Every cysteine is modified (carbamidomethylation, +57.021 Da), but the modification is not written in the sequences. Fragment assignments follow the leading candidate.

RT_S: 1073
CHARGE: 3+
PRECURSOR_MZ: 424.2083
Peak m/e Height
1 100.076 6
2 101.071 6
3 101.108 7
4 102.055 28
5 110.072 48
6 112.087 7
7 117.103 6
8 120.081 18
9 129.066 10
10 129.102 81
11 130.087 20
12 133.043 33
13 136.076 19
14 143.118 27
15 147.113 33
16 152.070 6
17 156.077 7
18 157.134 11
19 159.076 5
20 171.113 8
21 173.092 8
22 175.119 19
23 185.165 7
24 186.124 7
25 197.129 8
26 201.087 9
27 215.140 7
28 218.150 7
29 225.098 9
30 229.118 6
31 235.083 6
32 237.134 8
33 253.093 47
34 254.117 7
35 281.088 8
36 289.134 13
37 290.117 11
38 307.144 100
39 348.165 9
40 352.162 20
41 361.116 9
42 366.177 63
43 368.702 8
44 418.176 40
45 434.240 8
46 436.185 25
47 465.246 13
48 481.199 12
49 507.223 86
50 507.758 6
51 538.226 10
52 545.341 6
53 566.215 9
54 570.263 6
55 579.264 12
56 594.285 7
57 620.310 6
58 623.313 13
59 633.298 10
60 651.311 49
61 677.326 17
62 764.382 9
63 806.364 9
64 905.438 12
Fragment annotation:
mz,ion
147.113,y1
307.144,y2
436.185,y3
507.223,y4
254.117,y4^2+
620.310,y5
677.326,y6
806.364,y7
905.438,y8
579.264,y10^2+
229.118,b2
366.177,b3
465.246,b4
594.285,b5
651.311,b6
764.382,b7
129.102,y1-18
130.087,y1-17
289.134,y2-18
290.117,y2-17
418.176,y3-18
570.263,y10-18^2+
348.165,b3-18
633.298,b6-18
623.313,a6
143.118,internal GL-28
171.113,internal GL
173.092,internal AE-28
201.087,internal AE
225.098,internal DH-28
237.134,internal HV
253.093,internal DH
352.162,internal DHV
361.116,internal AEC
101.108,Imm-K
102.055,Imm-E
110.072,Imm-H
133.043,Imm-C(cam)
Best candidate: IDHVEGLAECK
How sure: secure, 99%
Close rivals: none
Mass error: +0.6 ppm
Share of listed intensity explained: 80%
Bond coverage: 10 of 10
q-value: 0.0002
Protein match: 4Fe-4S binding domain protein (ANACAC_03651, B0MJ46)

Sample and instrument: Organisms in this study: Anaerostipes caccae and Pseudoramibacter alactolyticus. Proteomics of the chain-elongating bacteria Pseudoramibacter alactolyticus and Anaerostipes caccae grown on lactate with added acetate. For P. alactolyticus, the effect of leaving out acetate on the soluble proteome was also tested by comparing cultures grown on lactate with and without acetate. Sample conditions: material: cells; time: mid-exponential phase. Enzyme used for proteolysis: trypsin. Fragmentation by HCD; spectra measured on Q Exactive.